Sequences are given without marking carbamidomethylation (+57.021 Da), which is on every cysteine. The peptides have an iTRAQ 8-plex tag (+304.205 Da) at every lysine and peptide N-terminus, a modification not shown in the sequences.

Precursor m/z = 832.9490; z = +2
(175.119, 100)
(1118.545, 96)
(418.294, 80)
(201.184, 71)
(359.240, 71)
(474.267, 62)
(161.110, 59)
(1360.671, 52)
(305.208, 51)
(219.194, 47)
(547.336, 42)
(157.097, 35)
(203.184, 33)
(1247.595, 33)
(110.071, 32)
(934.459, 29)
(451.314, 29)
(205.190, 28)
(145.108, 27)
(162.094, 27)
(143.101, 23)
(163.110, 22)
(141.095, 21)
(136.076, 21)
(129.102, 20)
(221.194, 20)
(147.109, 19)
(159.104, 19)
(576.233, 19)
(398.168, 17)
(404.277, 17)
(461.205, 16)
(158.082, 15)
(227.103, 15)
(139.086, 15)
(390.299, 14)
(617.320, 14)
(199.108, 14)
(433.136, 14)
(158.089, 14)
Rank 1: IEPSPTFDDIAR
Estimated confidence: 99%
Mods: only the fixed ones
Molecular formula: C67[13C]7H117N18[15N]O24
Precursor error: +6.6 ppm
Intensity explained: 41%
Source protein: Nuclear control of ATPase protein 2 (PHATRDRAFT_49206, B7G9U0)
Organism: Phaeodactylum tricornutum
Annotation: 175.119 is y1, 359.240 is y3, 474.267 is y4, 934.459 is y8, 1118.545 is y10, 1247.595 is y11, 418.294 is b1, 547.336 is b2, 390.299 is a1, 461.205 is int. PTFD, 576.233 is int. PTFDD

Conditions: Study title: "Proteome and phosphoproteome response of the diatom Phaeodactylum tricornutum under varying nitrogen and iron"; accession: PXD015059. Source species: Phaeodactylum tricornutum. Conditions of this sample: material: cells. Protease: trypsin. The mass spectrometer was LTQ Orbitrap Velos.